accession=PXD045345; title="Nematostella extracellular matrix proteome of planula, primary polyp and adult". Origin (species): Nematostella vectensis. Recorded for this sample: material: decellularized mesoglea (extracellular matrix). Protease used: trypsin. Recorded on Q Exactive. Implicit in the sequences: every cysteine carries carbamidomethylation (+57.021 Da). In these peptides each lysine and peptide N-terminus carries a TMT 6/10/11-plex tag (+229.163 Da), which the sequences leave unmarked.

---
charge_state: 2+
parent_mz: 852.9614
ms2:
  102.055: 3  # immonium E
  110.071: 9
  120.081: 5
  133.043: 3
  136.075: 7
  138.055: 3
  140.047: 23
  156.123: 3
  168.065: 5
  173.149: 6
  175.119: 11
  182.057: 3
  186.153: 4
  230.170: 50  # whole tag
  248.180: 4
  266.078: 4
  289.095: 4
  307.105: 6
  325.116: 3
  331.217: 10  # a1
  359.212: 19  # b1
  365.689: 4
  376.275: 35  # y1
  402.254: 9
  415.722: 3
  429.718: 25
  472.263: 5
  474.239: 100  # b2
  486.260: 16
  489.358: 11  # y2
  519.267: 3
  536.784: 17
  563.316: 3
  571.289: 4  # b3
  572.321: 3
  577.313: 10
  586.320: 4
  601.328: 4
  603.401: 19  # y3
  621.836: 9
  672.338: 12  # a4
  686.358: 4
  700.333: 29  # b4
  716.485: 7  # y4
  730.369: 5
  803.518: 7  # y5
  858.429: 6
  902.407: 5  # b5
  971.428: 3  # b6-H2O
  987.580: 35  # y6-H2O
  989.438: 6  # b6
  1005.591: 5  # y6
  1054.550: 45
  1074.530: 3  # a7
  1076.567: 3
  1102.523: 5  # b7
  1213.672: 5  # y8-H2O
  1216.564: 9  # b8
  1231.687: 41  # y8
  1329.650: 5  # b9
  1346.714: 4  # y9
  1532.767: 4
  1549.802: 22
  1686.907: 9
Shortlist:
1) EDPEW[+15.9949]SLNIK (prob. 90%)
Modified residues: oxidation on W5 | Mass error: -3.1 ppm | Matched intensity: 58% | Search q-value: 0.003 | Protein match: Vitellogenin (NEMVEDRAFT_v1g205229, A7S177) | Residues: 195-204 | Taxon: Nematostella vectensis | Order not shown by the fragments: none